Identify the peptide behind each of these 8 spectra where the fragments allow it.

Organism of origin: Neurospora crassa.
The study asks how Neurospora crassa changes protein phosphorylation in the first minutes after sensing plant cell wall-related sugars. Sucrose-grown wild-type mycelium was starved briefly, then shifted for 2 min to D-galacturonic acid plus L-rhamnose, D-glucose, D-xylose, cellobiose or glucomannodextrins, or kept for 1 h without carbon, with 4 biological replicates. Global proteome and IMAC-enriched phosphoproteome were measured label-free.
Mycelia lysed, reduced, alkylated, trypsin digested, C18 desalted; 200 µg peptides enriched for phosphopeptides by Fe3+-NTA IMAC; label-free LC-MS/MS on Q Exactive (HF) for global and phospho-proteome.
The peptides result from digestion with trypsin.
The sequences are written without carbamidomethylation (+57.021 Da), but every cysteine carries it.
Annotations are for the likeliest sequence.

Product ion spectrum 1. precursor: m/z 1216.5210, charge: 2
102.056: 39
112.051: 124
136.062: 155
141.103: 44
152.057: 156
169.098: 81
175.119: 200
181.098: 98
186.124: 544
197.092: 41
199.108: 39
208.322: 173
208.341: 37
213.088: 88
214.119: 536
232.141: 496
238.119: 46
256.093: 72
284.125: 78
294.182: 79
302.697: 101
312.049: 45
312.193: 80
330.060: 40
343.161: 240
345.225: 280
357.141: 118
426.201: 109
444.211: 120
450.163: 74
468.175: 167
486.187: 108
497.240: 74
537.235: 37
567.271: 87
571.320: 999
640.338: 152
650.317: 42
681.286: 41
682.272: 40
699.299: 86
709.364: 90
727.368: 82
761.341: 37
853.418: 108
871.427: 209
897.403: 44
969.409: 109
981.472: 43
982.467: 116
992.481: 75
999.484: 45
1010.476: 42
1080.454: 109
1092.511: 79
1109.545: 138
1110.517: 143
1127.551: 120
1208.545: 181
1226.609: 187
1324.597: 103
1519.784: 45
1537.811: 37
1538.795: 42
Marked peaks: 102.056 (imm E); 175.119 (y1); 181.098 (PT-18 internal); 186.124 (a2); 197.092 (b2-17); 199.108 (PT internal); 213.088 (DP internal); 214.119 (b2); 232.141 (y2); 294.182 (PTI-18 internal); 312.193 (PTI internal); 343.161 (b3); 345.225 (y3); 426.201 (b4-18); 444.211 (b4); 497.240 (b5-18); 571.320 (y5); 640.338 (y6-98); 699.299 (b7-98); 727.368 (y7-98); 871.427 (y9-98); 897.403 (b9-98); 969.409 (y9); 999.484 (y10-98); 1010.476 (b10-98); 1109.545 (b11-98); 1110.517 (y21-98(2+)); 1127.551 (y11-98); 1226.609 (y12-98); 1324.597 (y12); 1537.811 (y15-98)
Peptide call: NVETAS[+79.9663]DPTIVQQGSSS[+79.9663]PELGR
Confidence: 0.90
Mods: phosphorylation on S6 and phosphorylation on S17
Mass error: -1.3 ppm
Cleavages seen: 9 of 21

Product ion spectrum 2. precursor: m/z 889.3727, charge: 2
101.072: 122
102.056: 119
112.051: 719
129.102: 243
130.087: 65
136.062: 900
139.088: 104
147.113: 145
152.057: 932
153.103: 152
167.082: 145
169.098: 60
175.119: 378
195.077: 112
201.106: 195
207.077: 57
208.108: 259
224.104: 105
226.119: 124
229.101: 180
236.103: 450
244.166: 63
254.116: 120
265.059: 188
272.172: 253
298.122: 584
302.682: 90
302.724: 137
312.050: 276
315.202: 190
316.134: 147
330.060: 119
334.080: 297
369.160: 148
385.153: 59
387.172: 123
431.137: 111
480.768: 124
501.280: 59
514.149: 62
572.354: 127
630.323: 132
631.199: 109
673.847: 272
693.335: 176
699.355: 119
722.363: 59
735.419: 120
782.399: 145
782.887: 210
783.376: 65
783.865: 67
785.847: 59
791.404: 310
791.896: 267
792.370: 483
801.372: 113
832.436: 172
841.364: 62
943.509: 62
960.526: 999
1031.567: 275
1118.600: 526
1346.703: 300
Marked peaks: 101.072 (imm Q); 129.102 (y1-18); 130.087 (y1-17); 147.113 (y1); 167.082 (b2-98); 265.059 (b2); 298.122 (PMS-18 internal); 315.202 (y3); 316.134 (PMS internal); 334.080 (b3-98); 387.172 (PMSA internal); 431.137 (b4-98); 480.768 (y8(2+)); 572.354 (y5); 673.847 (y12(2+)); 735.419 (y6); 943.509 (y8-17); 960.526 (y8); 1031.567 (y9); 1118.600 (y10); 1346.703 (y12)
Peptide call: S[+79.9663]PS[+79.9663]PMSAPQYTRPAK
Confidence: 0.99
Mods: phosphorylation on S1 and phosphorylation on S3
Mass error: +0.1 ppm
Cleavages seen: 9 of 14

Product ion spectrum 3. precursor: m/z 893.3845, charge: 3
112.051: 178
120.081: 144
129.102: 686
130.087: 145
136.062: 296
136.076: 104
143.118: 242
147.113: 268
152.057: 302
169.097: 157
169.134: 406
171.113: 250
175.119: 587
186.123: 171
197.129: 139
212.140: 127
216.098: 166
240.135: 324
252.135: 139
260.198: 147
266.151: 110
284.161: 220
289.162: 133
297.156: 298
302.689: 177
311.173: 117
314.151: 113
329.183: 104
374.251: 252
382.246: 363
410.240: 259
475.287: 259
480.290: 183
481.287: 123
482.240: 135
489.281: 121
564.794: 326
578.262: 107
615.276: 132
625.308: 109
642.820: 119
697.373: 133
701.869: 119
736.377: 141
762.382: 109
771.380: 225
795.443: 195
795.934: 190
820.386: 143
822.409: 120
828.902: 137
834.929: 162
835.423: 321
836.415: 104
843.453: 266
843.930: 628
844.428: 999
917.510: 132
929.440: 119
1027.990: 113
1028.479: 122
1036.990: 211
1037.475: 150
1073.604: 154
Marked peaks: 143.118 (a2); 171.113 (b2); 175.119 (y1); 240.135 (b3-98); 297.156 (b4-98); 311.173 (LSQ-18 internal); 329.183 (LSQ internal); 374.251 (y3); 410.240 (b5-98); 489.281 (y4); 564.794 (y10(2+)); 642.820 (y12-98(2+)); 771.380 (y15-98(2+)); 820.386 (y15(2+)); 828.902 (y16-98(2+)); 929.440 (y18-98(2+)); 1036.990 (y20-98(2+))
Peptide call: GLS[+79.9663]GLSQSNDASVSS[+79.9663]PAAERDDAKR
Confidence: 0.70
Also possible: GLS[+79.9663]GLSQSNDASVS[+79.9663]SPAAERDDAKR (0.25)

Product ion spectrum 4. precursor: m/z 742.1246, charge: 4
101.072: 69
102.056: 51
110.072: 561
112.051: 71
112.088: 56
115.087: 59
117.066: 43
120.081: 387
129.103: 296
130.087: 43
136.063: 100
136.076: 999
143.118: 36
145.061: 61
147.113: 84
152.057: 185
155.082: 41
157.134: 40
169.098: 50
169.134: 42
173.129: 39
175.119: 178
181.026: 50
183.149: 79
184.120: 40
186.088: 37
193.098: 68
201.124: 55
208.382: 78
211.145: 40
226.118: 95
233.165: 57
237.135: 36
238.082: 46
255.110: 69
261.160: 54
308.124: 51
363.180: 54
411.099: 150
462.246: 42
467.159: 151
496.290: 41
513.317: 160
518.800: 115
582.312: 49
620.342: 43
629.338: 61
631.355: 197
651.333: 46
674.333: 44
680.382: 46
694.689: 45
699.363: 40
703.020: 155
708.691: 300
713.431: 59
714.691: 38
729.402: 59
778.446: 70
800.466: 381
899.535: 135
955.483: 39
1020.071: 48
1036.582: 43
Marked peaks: 101.072 (imm Q); 110.072 (imm H); 112.088 (imm R-17); 117.066 (SG-28 internal); 136.076 (imm Y); 145.061 (SG internal); 173.129 (TV-28 internal); 175.119 (y1); 183.149 (PL-28 internal); 186.088 (GQ internal); 201.124 (TV internal); 211.145 (PL internal); 226.118 (PQ internal); 237.135 (HV internal); 363.180 (PQH internal); 462.246 (VPQH internal); 496.290 (y4-17); 513.317 (y4); 518.800 (y9(2+)); 582.312 (PPLHH internal); 631.355 (y11(2+)); 680.382 (y18(3+)); 713.431 (y6); 800.466 (y7); 899.535 (y8); 1020.071 (y18(2+)); 1036.582 (y9)
Peptide call: [-17.0265]-QRSGY[+79.9663]GQSPPLHHPVPQHVSTVPQLR
Confidence: 0.60
Also possible: [-17.0265]-QRSGYGQS[+79.9663]PPLHHPVPQHVSTVPQLR (0.30)

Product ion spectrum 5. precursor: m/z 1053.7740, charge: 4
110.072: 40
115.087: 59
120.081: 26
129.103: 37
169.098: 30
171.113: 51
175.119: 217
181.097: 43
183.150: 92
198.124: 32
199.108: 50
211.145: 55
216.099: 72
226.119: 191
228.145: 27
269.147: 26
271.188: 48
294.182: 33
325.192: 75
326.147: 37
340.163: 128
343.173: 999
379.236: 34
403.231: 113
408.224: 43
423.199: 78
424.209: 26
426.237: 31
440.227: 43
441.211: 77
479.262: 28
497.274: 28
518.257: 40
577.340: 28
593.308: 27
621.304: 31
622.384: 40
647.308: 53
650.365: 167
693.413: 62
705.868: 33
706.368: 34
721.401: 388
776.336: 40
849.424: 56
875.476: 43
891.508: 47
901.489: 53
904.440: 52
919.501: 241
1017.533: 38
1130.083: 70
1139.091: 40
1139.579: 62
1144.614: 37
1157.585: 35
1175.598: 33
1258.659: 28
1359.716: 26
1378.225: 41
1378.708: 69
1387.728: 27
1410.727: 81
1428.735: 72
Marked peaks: 110.072 (imm H); 169.098 (AP internal); 171.113 (VA internal); 175.119 (y1); 181.097 (PT-18 internal); 183.150 (PI-28 internal); 198.124 (PQ-28 internal); 199.108 (PT internal); 211.145 (PI internal); 216.099 (NT internal); 226.119 (PQ internal); 228.145 (b2); 269.147 (b5(2+)); 326.147 (b3-17); 340.163 (PQN internal); 343.173 (b3); 379.236 (PPIA internal); 403.231 (y3); 423.199 (b4-17); 426.237 (NTPL internal); 440.227 (b4); 441.211 (TPQN internal); 497.274 (PLNTA internal); 518.257 (y4); 577.340 (PPIAPT internal); 593.308 (PISSHA internal); 647.308 (y5); 650.365 (b6); 705.868 (y13-98(2+)); 706.368 (y13-98(2+)+i); 721.401 (b7); 776.336 (y6); 891.508 (a9); 901.489 (b9-18); 904.440 (y7); 919.501 (b9); 1017.533 (y8); 1130.083 (y21-98(2+)); 1144.614 (b11); 1157.585 (y10-98); 1258.659 (b12); 1359.716 (b13); 1410.727 (y13-98); 1428.735 (y27-98(2+))
Peptide call: RADPPIAPTPQNTPLNTAPISSHAQQPGVAS[+79.9663]IKEEDLDR
Confidence: 0.40
Also possible: RADPPIAPTPQNTPLNTAPISS[+79.9663]HAQQPGVASIKEEDLDR (0.15); RADPPIAPTPQNTPLNTAPIS[+79.9663]SHAQQPGVASIKEEDLDR (0.15); RADPPIAPTPQNT[+79.9663]PLNTAPISSHAQQPGVASIKEEDLDR (0.10)

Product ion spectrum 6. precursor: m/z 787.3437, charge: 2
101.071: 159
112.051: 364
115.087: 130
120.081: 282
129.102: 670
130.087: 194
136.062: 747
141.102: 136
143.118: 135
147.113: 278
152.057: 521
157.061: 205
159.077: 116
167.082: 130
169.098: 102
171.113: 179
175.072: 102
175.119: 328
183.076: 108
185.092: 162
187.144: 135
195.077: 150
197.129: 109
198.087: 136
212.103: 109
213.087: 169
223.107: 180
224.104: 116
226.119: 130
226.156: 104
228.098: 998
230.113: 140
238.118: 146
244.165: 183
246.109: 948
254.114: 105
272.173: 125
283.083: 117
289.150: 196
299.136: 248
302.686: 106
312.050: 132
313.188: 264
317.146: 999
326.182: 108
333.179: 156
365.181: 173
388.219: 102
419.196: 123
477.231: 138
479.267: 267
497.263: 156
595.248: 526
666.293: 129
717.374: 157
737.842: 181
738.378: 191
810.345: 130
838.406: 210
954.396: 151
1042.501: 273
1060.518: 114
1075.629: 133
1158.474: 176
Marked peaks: 120.081 (imm F); 129.102 (y1-18); 130.087 (y1-17); 141.102 (AP-28 internal); 143.118 (AV-28 internal); 147.113 (y1); 157.061 (b2-18); 159.077 (SA internal); 167.082 (PS-18 internal); 169.098 (AP internal); 171.113 (AV internal); 175.072 (b2); 185.092 (PS internal); 212.103 (SAA-18 internal); 226.156 (y2-18); 228.098 (b3-18); 230.113 (SAA internal); 244.165 (y2); 246.109 (b3); 289.150 (a4); 299.136 (b4-18); 313.188 (y3-98); 317.146 (b4); 595.248 (y5); 666.293 (y6); 810.345 (y8); 954.396 (y10); 1060.518 (y12-98); 1158.474 (y12)
Peptide call: SSAAVGFGSGSAPSS[+79.9663]PK
Confidence: 0.85
Also possible: SSAAVGFGSGSAPS[+79.9663]SPK (0.05)
Mods: phosphorylation on S15
Mass error: -5.9 ppm
Cleavages seen: 10 of 16

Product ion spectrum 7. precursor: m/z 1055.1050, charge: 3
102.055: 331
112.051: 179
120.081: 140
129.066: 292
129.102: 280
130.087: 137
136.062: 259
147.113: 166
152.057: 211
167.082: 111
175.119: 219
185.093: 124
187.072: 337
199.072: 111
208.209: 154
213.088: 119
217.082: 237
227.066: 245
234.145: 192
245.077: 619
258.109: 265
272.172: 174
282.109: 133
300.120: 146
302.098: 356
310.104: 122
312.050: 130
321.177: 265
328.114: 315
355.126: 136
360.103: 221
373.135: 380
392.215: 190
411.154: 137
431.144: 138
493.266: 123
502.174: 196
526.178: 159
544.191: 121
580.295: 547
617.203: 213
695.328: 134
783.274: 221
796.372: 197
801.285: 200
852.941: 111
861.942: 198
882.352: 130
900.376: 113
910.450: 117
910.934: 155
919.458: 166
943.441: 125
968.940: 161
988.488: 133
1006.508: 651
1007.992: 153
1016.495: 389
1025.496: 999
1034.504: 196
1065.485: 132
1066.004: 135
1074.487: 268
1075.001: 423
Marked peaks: 102.055 (imm E); 129.066 (b2); 129.102 (y1-18); 130.087 (y1-17); 147.113 (y1); 234.145 (y2); 258.109 (b3); 302.098 (GED internal); 321.177 (y3); 328.114 (PDD internal); 355.126 (b4-18); 360.103 (DED internal); 373.135 (b4); 392.215 (y4); 431.144 (GEDE internal); 493.266 (y5); 502.174 (b5); 580.295 (y6); 617.203 (b6); 695.328 (y7); 796.372 (y8); 801.285 (b8-18); 910.934 (y17-98(2+)); 988.488 (y10-18); 1006.508 (y10); 1074.487 (y20-98(2+))
Peptide call: AGEDEDTTVPDDASIRS[+79.9663]HT[+79.9663]PLTDSTASSK
Confidence: 0.50
Also possible: AGEDEDTTVPDDAS[+79.9663]IRSHT[+79.9663]PLTDSTASSK (0.35); AGEDEDTTVPDDAS[+79.9663]IRS[+79.9663]HTPLTDSTASSK (0.10)

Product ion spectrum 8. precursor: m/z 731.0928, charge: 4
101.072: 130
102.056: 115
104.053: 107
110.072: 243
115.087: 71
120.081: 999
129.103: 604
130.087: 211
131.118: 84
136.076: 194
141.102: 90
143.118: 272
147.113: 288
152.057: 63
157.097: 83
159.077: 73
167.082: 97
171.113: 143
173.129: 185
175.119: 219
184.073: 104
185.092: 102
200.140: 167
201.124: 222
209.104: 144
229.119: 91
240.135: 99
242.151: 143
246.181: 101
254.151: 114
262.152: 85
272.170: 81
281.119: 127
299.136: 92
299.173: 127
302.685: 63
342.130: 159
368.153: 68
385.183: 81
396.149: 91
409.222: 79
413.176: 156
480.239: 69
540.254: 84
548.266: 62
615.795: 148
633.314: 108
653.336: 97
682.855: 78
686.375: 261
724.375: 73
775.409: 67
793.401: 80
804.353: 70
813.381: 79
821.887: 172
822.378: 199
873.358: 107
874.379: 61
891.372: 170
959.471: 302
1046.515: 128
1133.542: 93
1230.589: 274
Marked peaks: 101.072 (imm Q); 102.056 (a1); 110.072 (imm H); 120.081 (imm F); 157.097 (PS-28 internal); 159.077 (AS internal); 167.082 (PS-18 internal); 173.129 (SI-28 internal); 175.119 (y1); 185.092 (PS internal); 201.124 (SI internal); 262.152 (y2); 299.136 (PSN internal); 409.222 (y3); 480.239 (y8(2+)); 540.254 (b5-98); 548.266 (y15(3+)); 615.795 (y11(2+)); 633.314 (y5); 653.336 (b6-98); 724.375 (b7-98); 804.353 (b7-18); 813.381 (y15-17(2+)); 821.887 (y15(2+)); 822.378 (y23(3+)); 891.372 (b8-18); 959.471 (y8); 1046.515 (y9); 1133.542 (y10); 1230.589 (y11)
Peptide call: ERGNT[+79.9663]LASIASVPSNNPSSPTQSHFSR
Confidence: 0.80
Also possible: ERGNTLAS[+79.9663]IASVPSNNPSSPTQSHFSR (0.15)